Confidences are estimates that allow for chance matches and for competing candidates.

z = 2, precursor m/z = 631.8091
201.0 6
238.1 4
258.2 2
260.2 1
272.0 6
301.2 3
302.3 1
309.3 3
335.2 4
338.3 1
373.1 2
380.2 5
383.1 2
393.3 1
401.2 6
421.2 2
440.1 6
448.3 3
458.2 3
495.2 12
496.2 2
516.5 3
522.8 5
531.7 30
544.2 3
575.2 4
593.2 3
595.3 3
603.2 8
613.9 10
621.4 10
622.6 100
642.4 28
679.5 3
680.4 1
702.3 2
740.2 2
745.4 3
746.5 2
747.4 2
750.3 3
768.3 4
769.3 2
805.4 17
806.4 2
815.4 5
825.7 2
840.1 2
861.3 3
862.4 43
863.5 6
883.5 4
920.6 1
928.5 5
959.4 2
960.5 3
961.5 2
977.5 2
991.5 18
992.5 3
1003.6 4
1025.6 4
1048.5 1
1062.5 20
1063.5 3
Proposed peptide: SLAEGYFDAAGR(+6.02)
Match probability: 0.99
Not ruled out: n/a
Error: +0.2 ppm
Matched intensity: 77%
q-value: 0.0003
Measured neutral mass: 1261.604 Da
Interpreted peaks: 201.0 is b2; 238.1 is y2; 272.0 is b3; 309.3 is y3; 380.2 is y4; 401.2 is b4; 458.2 is b5; 495.2 is y5; 496.2 is y5 M+1; 531.7 is y10^2; 603.2 is b6-H2O; 621.4 is b6; 622.6 is precursor-H2O^2; 642.4 is y6; 750.3 is b7-H2O; 768.3 is b7; 769.3 is b7 M+1; 805.4 is y7; 806.4 is y7 M+1; 862.4 is y8; 863.5 is y8 M+1; 883.5 is b8; 991.5 is y9; 992.5 is y9 M+1; 1025.6 is b10; 1062.5 is y10; 1063.5 is y10 M+1

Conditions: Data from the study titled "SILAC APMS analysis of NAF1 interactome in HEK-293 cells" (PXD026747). Sample organism: Homo sapiens. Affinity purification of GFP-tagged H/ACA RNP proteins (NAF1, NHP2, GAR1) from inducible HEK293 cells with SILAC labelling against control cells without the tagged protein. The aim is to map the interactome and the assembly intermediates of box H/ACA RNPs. Sample details: strain: Flp-In T-REx 293; material: cells; time: 3 h induction. The protease used was trypsin. Data were collected on LTQ Orbitrap Elite. Fragments were measured at unit resolution, so match them within 0.5 m/z.